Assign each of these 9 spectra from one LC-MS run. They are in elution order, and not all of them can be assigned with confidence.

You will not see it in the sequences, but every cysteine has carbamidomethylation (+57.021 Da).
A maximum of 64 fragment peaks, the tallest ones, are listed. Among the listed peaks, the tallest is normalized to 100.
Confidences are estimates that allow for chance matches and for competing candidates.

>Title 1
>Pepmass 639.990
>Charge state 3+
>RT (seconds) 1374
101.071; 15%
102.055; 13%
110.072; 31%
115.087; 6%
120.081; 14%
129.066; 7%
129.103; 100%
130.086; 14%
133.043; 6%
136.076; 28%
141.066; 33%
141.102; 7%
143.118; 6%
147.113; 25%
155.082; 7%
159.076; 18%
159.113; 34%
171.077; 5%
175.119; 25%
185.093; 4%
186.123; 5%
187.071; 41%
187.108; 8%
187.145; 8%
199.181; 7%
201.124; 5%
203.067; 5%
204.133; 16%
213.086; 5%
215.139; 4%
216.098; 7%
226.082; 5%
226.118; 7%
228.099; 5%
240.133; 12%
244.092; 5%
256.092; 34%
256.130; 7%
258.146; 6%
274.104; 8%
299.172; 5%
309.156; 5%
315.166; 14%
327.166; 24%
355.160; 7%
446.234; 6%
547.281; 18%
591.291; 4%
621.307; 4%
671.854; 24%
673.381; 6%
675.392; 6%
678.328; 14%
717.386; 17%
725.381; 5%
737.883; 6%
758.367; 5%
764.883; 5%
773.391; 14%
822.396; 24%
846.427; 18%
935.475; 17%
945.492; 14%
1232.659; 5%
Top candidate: ADSVAN[Deamidated]QGTKVEGITNQGK (60%); else ADSVANQ[Deamidated]GTKVEGITNQGK (40%)
Taxon: Homo sapiens
Neutral mass: 1916.948 Da
Interpreted peaks under the best match:
101.07: Q immonium
102.06: E immonium
129.10: y1-H2O
130.09: y1-NH3
147.11: y1
159.08: a2
186.12: y2-H2O
187.07: b2
187.11: y2-NH3
204.13: y2
256.09: b3-H2O
274.10: b3
315.17: y3-NH3
355.16: b4-H2O
446.23: y4
547.28: y5
671.85: y13-NH3^2+
717.39: y7
737.88: y14^2+
764.88: y15-NH3^2+
773.39: y15^2+
846.43: y8
945.49: y9

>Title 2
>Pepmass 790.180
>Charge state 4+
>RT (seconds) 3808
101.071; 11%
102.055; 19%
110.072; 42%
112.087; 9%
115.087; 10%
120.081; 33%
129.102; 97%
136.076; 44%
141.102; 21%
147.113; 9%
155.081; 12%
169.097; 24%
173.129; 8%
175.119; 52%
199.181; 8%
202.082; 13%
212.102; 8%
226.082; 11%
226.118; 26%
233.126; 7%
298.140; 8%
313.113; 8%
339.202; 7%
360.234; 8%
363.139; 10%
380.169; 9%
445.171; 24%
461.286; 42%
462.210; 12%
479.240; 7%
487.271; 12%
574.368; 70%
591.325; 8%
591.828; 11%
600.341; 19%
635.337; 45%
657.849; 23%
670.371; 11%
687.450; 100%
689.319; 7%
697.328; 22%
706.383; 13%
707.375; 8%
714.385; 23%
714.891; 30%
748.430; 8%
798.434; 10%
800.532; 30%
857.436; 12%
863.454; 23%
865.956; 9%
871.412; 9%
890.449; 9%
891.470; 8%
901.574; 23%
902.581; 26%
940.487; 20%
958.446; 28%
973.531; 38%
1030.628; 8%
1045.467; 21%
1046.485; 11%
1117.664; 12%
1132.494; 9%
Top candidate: KIREESNTKIDLPAENSNSETIIITGKR via the M+1 peak (80%)
Neutral mass: 3156.691 Da (M+1 peak)
Interpreted peaks:
102.06: E immonium
112.09: R-NH3 immonium
175.12: y1
298.14: int PAE
360.23: y3
461.29: y4
574.37: y5
591.33: b10-H2O^2+
591.83: b10-NH3^2+
600.34: b10^2+
657.85: b11^2+
687.45: y6
714.39: b12^2+
714.89: b12^2+ isotope
798.43: b14^2+
800.53: y7
857.44: b7
901.57: y8
902.58: y8 isotope
940.49: b8-H2O
1030.63: y9
1117.66: y10

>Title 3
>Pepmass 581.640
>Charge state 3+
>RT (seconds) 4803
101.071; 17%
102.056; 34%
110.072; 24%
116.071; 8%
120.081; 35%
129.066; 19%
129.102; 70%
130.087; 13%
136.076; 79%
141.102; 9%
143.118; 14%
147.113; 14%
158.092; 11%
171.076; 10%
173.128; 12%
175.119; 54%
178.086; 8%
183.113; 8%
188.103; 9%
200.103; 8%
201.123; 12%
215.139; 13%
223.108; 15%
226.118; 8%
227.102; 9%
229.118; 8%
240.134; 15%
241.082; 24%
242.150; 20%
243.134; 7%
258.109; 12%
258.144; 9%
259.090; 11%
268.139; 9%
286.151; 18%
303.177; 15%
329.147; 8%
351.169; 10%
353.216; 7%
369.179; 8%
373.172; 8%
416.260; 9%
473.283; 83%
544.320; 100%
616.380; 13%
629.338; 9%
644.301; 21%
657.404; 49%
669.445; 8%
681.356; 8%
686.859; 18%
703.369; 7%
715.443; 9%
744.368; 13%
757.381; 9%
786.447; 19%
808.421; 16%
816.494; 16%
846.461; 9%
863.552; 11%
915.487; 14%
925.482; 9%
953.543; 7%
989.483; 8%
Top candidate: EKLQEAQEELAGLQR via the M+1 peak (90%)
Matched intensity: 42%
Cleavages seen: 9 of 14
Taxon: Homo sapiens
Neutral mass: 1741.898 Da (M+1 peak)
Interpreted peaks:
101.07: Q immonium
102.06: a1
158.09: y1-NH3
175.12: y1
240.13: b2-H2O
242.15: int LAG
258.14: b2
286.15: y2-NH3
303.18: y2
329.15: int QEA
353.22: b3-H2O
416.26: y3
473.28: y4
544.32: y5
657.40: y6
681.36: b6-H2O
786.45: y7
915.49: y8

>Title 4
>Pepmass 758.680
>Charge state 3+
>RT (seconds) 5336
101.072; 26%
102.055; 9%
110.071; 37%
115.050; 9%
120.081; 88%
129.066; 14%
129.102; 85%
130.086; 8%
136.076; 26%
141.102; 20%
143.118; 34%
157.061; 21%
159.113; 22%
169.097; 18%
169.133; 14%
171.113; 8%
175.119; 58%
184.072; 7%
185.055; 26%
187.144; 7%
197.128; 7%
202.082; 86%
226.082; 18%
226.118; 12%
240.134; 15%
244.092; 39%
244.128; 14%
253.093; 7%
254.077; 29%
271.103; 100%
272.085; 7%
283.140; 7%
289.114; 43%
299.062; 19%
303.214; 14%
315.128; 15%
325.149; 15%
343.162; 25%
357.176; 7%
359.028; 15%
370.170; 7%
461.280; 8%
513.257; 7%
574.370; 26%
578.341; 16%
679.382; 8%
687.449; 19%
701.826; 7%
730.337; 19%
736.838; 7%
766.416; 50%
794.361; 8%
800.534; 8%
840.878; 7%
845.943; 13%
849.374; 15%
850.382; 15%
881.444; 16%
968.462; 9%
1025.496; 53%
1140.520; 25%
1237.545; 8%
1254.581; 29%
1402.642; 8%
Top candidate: SNSVGIQ[Deamidated]DAFNDGSDSTFQKR (90%); else SNSVGIQDAFNDGSDSTFQKR via the M+1 peak (5%)
Matched intensity: 54%
Cleavages seen: 14 of 20
Taxon: Homo sapiens
Neutral mass: 2273.018 Da
Interpreted peaks under the best match:
101.07: Q immonium
120.08: F immonium
143.12: int GI-CO
171.11: int GI
175.12: y1
184.07: b2-H2O
185.06: b2-NH3
202.08: b2
226.12: int SVG-H2O
244.13: int SVG
271.10: b3-H2O
272.09: b3-NH3
289.11: b3
303.21: y2
370.17: b4-H2O
513.26: y9^2+
578.34: y4
679.38: y5
736.84: y13^2+
766.42: y6
794.36: y14^2+
881.44: y7
968.46: y8
1025.50: y9
1140.52: y10
1237.55: y11-NH3
1254.58: y11

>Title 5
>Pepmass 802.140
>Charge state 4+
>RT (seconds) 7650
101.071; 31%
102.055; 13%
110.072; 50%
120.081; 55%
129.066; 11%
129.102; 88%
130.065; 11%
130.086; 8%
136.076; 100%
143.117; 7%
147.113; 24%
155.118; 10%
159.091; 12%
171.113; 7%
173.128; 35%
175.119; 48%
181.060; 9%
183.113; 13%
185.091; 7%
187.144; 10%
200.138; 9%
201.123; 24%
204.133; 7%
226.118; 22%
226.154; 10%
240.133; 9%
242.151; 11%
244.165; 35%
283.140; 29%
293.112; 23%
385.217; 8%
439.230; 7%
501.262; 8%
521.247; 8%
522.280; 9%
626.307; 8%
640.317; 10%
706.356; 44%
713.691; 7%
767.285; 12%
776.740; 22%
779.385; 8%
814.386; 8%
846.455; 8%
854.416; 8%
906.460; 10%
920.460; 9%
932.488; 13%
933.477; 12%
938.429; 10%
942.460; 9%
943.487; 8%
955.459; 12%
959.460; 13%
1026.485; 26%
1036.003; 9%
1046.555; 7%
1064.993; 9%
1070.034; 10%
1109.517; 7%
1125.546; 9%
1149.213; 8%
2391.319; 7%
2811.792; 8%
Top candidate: RLDHYEKPELSLGSYEYVATLDYCRK (90%)
Matched intensity: 35%
Cleavages seen: 9 of 25
Taxon: Homo sapiens
Neutral mass: 3204.531 Da
Interpreted peaks:
102.06: E immonium
110.07: H immonium
129.10: y1-H2O
130.09: y1-NH3
136.08: Y immonium
147.11: y1
385.22: b3
522.28: b4
626.31: y4
814.39: b6
854.42: y6
938.43: y7-NH3
955.46: y7
959.46: b16^2+
1026.49: y8

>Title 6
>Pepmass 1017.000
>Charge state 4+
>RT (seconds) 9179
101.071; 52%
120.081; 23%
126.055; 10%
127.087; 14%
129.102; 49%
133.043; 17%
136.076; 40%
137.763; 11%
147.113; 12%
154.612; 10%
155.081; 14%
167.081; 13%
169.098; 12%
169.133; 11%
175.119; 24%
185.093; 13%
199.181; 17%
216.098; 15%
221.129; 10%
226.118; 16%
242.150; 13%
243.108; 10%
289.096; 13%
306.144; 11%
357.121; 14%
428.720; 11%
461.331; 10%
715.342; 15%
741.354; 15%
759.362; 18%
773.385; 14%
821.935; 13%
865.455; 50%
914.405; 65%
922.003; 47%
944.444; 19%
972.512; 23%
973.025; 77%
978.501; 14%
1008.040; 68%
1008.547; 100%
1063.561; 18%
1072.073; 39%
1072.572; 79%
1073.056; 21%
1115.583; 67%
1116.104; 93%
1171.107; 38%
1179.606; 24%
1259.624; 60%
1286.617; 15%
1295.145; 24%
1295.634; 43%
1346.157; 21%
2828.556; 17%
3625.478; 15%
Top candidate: LPSSSTWGQQSNTTACQSQATLSLAEIQKLEEERER via the M+1 peak (85%)
Matched intensity: 51%
Cleavages seen: 13 of 35
Taxon: Homo sapiens
Neutral mass: 4063.971 Da (M+1 peak)
Interpreted peaks:
101.07: Q immonium
133.04: C(cam) immonium
175.12: y1
741.35: b7-H2O
759.36: b7
821.94: y13^2+
865.46: y14^2+
922.00: y15^2+
944.44: b9
972.51: y16^2+
1008.04: y17^2+
1008.55: y17^2+ isotope
1063.56: y18-NH3^2+
1072.07: y18^2+
1072.57: y18^2+ isotope
1115.58: y19^2+
1171.11: y20-NH3^2+
1179.61: y20^2+
1259.62: y21^2+
1286.62: y22-NH3^2+
1295.15: y22^2+

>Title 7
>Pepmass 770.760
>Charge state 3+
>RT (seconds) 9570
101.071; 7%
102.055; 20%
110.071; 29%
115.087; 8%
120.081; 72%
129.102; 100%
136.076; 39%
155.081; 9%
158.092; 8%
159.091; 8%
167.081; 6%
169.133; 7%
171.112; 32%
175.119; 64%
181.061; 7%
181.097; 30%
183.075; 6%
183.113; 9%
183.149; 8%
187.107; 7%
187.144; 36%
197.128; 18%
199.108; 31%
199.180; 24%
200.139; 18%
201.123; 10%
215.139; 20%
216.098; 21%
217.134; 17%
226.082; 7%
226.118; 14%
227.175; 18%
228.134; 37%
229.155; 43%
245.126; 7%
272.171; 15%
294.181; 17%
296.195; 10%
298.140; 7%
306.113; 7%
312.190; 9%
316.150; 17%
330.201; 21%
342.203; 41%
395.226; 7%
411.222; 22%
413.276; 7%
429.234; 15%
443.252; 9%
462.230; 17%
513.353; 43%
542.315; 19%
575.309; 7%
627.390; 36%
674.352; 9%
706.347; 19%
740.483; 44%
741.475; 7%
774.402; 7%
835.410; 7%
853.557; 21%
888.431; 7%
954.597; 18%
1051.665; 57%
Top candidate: FPTLTNINENNPTLLNPIKR via the M+1 peak (90%)
Matched intensity: 35%
Cleavages seen: 9 of 19
Taxon: Homo sapiens
Neutral mass: 2309.258 Da (M+1 peak)
Interpreted peaks:
102.06: E immonium
120.08: F immonium
158.09: y1-NH3
175.12: y1
200.14: y3-NH3^2+
217.13: a2
245.13: b2
294.18: int PTL-H2O
312.19: int PTL
513.35: y4
627.39: y5
674.35: b6
740.48: y6
853.56: y7
954.60: y8
1051.67: y9

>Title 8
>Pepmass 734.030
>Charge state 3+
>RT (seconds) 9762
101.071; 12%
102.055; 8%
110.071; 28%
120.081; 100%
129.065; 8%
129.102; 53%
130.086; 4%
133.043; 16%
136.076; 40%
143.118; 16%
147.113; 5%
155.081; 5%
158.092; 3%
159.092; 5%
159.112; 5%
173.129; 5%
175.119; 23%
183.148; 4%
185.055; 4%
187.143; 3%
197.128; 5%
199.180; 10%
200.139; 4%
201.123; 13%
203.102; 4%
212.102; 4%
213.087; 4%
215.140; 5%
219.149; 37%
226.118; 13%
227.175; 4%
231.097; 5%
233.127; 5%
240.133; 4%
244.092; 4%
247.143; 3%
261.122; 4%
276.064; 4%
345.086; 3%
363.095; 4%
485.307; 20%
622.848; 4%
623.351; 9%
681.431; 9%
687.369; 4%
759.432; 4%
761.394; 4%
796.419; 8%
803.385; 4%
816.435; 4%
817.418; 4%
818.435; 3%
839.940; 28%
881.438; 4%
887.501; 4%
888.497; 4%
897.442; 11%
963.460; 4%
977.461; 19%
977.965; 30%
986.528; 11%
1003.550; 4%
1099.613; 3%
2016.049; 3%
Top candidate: FVCDSAFEQITLESERIR (90%)
Matched intensity: 49%
Cleavages seen: 8 of 17
Taxon: Homo sapiens
Neutral mass: 2199.068 Da
Interpreted peaks:
101.07: Q immonium
102.06: E immonium
120.08: F immonium
133.04: C(cam) immonium
158.09: y1-NH3
175.12: y1
219.15: a2
247.14: b2
345.09: int CDS-H2O
363.10: int CDS
622.85: y10^2+
687.37: y11^2+
796.42: y13^2+
839.94: y14^2+
897.44: y15^2+
977.46: y16^2+
977.97: y16^2+ isotope
986.53: y8-NH3
1003.55: y8
1099.61: y9-NH3

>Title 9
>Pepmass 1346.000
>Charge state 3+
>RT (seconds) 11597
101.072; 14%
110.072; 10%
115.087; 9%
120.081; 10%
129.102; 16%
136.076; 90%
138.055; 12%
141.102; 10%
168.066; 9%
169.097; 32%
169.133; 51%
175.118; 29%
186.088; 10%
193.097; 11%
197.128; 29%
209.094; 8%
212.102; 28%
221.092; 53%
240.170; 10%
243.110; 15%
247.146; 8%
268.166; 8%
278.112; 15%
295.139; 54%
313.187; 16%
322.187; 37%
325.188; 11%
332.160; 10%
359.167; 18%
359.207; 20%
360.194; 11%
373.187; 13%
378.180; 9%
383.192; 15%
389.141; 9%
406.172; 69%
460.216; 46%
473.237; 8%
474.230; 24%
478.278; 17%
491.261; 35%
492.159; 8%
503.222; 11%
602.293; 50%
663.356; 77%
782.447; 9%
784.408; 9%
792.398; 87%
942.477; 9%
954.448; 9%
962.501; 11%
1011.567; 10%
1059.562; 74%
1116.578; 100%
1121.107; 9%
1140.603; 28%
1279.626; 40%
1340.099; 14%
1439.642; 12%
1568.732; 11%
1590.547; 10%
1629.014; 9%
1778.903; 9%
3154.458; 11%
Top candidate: YGGQPVPNFPSKLQVEPAVDTSGVQCYGPGIEGQGVFR via the M+1 peak (85%)
Matched intensity: 69%
Cleavages seen: 14 of 37
Taxon: Homo sapiens
Neutral mass: 4034.978 Da (M+1 peak)
Interpreted peaks:
101.07: Q immonium
120.08: F immonium
136.08: Y immonium
141.10: int PA-CO
169.10: int PA
169.13: int PV-CO
175.12: y1
186.09: int GQ
193.10: a2
197.13: int PV
212.10: int PN
221.09: b2
243.11: int GGQ
247.15: int VF
268.17: int PAV
278.11: b3
313.19: int PSK
322.19: y2
325.19: int QPV
332.16: int FPS
383.19: int PAVD
389.14: b4-NH3
406.17: b4
473.24: y9-NH3^2+
478.28: y4
503.22: b5
602.29: b6
663.36: y6
792.40: y7
962.50: y9
1059.56: y10
1116.58: y11
1279.63: y12

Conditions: Source species: Homo sapiens. Sample conditions: material: fibroblast cells; treatment: interleukin 1-beta; extract: nuclear protein fraction; method: data-dependent LC-MS/MS, Q Exactive, label-free. The peptides come from proteins digested with trypsin. MS2 fragmentation method: HCD.